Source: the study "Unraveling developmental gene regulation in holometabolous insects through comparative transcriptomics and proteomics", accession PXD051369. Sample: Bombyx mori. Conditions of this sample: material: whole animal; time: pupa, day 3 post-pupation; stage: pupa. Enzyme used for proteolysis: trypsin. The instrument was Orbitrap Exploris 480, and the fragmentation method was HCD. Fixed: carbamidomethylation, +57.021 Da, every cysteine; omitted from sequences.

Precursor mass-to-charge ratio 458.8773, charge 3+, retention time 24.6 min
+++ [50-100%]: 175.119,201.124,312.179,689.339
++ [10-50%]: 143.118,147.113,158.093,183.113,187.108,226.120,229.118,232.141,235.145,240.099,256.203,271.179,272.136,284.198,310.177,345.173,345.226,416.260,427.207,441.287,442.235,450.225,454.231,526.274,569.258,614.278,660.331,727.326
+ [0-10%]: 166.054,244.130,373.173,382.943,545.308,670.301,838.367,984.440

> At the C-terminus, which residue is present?
Lysine [K].

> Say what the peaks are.
mz,ion
147.11,y(1)
310.18,y(2)
454.23,y(4)
569.26,y(5)
614.28,y(11)++
670.30,y(6)
727.33,y(7)
838.37,y(8)-NH3
984.44,y(9)

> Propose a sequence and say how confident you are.
FDKEQGTDGSYK - 0.99

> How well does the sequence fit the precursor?
Calc. m/z 458.8773, error +0.1 ppm.

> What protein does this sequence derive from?
Putative cuticle protein (BmorCPR34, C0H6M6), residues 76 to 87.

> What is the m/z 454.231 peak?
The peak at m/z 454.231 comes from y(4), that is, the last 4 residues (GSYK), charge 1+.

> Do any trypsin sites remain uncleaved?
It contains 1, located after K3.